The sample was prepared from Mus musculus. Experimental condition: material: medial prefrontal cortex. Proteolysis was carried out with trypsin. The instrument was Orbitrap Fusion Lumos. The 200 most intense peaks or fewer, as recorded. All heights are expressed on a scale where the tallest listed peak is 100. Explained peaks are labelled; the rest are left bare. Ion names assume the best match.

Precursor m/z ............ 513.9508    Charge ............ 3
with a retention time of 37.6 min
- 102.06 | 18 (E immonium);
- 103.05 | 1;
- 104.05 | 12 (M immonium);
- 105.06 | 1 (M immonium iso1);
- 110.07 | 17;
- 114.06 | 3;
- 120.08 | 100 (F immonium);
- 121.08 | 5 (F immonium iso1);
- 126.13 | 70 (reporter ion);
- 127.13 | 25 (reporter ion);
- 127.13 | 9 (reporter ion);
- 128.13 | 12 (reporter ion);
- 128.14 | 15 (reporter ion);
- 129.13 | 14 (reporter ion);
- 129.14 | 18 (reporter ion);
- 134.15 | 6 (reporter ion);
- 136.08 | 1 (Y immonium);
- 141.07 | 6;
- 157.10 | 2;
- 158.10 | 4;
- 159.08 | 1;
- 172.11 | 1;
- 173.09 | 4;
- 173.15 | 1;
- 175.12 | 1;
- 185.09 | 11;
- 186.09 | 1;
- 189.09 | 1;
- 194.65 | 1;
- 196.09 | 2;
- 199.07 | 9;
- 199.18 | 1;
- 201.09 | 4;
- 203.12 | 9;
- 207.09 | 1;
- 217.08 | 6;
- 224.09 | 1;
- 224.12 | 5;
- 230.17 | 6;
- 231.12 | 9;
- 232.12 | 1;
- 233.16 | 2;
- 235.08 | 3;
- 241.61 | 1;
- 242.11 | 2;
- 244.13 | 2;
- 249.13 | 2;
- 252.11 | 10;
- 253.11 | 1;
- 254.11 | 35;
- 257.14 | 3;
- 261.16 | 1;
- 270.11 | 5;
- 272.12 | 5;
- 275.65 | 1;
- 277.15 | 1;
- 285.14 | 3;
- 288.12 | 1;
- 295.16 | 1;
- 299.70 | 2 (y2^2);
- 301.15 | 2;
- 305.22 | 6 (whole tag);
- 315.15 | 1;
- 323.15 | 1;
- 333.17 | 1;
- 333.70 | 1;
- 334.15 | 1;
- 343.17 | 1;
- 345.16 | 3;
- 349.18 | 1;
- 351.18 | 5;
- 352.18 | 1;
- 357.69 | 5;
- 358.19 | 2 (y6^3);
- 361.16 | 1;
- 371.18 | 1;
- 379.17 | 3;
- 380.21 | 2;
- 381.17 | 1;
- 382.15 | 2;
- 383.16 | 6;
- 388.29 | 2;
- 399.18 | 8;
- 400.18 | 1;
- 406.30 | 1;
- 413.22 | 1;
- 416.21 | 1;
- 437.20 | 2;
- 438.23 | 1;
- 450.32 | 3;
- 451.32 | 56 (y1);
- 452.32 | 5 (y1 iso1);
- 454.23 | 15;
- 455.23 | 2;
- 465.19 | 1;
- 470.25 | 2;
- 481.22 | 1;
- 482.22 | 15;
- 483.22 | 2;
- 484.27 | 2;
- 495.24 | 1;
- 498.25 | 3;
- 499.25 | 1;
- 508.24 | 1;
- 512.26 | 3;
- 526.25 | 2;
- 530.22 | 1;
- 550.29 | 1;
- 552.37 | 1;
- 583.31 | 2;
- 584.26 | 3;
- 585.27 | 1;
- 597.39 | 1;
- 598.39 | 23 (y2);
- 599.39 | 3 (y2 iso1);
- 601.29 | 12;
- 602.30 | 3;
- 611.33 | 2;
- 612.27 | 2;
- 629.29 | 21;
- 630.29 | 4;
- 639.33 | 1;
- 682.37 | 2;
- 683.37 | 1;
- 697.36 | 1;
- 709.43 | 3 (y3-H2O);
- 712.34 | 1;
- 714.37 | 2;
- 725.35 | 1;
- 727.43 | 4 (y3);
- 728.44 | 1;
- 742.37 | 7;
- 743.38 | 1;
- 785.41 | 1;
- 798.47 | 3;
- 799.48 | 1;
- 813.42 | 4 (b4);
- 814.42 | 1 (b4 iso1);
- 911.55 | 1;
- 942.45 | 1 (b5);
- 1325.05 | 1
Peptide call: (tmtpro)-YTPM(ox)EFK(tmtpro) [70%]